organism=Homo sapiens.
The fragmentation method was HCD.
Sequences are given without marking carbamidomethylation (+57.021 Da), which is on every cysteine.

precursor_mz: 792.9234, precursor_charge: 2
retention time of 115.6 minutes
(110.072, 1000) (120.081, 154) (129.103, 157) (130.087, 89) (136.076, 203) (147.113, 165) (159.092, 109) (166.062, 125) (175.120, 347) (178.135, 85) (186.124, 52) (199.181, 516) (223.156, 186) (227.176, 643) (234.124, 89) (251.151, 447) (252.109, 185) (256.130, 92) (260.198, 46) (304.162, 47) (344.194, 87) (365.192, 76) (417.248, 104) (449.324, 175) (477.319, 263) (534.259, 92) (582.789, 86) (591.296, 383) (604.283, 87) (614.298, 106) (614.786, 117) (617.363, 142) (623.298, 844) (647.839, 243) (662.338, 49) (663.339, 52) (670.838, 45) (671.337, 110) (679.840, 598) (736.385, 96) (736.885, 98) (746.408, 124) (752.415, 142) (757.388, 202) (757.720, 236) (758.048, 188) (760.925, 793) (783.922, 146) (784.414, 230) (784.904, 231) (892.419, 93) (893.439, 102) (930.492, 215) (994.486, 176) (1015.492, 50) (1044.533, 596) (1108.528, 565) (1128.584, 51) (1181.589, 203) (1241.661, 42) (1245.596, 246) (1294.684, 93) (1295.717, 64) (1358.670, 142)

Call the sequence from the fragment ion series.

Neutral precursor mass: 1583.832 Da, from m/z 792.9234 at charge 2+.

Starting from water plus a proton (19.018), the y series reads from the C-terminus:
y1 175.120: +156.102 = R
y2 304.162: +129.042 = E
y3 417.248: +113.086 = L/I
y5 617.363: +200.115 = tentatively L/I + S, or T + V, order unknown
y6 746.408: +129.045 = E
y7 893.439: +147.031 = M(+15.99)
y8 994.486: +101.047 = T
y9 1108.528: +114.042 = N
y10 1245.596: +137.068 = H
y11 1358.670: +113.074 = L/I
Going from the last y ion to the whole peptide (MH+): 226.17 = maybe L/I + L/I

b ladder, starting at 1.007 for a proton, read from the N-terminus:
b2 227.176: +226.169 = maybe L/I + L/I
b4 477.319: +250.143 = tentatively H + L/I, order unknown

Sequence with mass gaps: (226.169 Da)LHNTM[Oxidation]E(200.115 Da)LER. Leu and Ile weigh the same, so both are written L.

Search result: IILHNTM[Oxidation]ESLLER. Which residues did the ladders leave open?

226.169: II, 226.168 by calculation
200.115: SL, 200.116 by calculation
The peptide's calculated mass is 1583.834 Da.

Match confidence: 99%
Explained peaks: 175.120 [y1], 304.162 [y2], 417.248 [y3], 617.363 [y5], 746.408 [y6], 893.439 [y7], 994.486 [y8], 1108.528 [y9], 1245.596 [y10], 623.298 [y10^2], 1358.670 [y11], 679.840 [y11^2], 736.385 [y12^2], 227.176 [b2], 477.319 [b4], 365.192 [y6-17^2], 930.492 [y8-64], 1044.533 [y9-64], 1181.589 [y10-64], 591.296 [y10-64^2], 614.298 [y10-18^2], 614.786 [y10-17^2], 1294.684 [y11-64], 647.839 [y11-64^2], 670.838 [y11-18^2], 671.337 [y11-17^2], 199.181 [a2], 449.324 [a4], 760.925 [precursor-64^2], 783.922 [precursor-18^2], 784.414 [precursor-17^2], 223.156 [int LH-28], 251.151 [int LH], 252.109 [int HN], 110.072 [immonium H], 736.885 [y12^2 iso1]